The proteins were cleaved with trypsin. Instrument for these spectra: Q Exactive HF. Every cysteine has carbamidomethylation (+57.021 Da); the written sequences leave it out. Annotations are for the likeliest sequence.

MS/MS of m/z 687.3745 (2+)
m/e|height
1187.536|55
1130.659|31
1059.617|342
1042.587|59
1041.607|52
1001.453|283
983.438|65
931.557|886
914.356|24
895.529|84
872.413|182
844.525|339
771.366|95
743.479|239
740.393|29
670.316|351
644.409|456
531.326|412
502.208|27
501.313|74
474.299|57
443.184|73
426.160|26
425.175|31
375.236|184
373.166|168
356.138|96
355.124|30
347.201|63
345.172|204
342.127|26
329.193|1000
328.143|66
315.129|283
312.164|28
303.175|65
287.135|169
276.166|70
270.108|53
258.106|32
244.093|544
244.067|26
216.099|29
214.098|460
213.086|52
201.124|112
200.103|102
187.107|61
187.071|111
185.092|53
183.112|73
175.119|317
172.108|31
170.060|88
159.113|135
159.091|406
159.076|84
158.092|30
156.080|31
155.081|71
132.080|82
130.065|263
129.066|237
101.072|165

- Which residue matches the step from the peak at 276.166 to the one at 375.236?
  Between the peaks lies a gap of 99.070, matching valine (V), for which the residue mass is 99.068.

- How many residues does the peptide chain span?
  The peptide is 14 residues long.

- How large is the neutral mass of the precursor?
  (m/z − 1.00728) × 2 = 1372.734 Da.

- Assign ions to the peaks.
  175.119  y1
276.166  y2
375.236  y3
474.299  y4
531.326  y5
644.409  y6
743.479  y7
844.525  y8
931.557  y9
1059.617  y10
1130.659  y11
129.066  b2
244.093  b3
315.129  b4
443.184  b5
158.092  y1-NH3
1041.607  y10-H2O
1042.587  y10-NH3
425.175  b5-H2O
426.160  b5-NH3
101.072  a2
216.099  a3
287.135  a4
159.076  int(AD-CO)
172.108  int(AQ-CO)
183.112  int(TV-H2O)
187.071  int(AD)
200.103  int(AQ)
201.124  int(TV)
258.106  int(ADA)

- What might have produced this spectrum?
  GADAQSTVIGVVTR
Conf.: 0.99

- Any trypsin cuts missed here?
  No.

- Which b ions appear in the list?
  b2, b3, b4 and b5.

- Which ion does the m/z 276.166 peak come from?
  It is y2 at m/z 276.166: the last 2 residues (TR), charge 1+.

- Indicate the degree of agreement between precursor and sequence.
  Theoretical m/z 687.3728; mass error +2.5 ppm.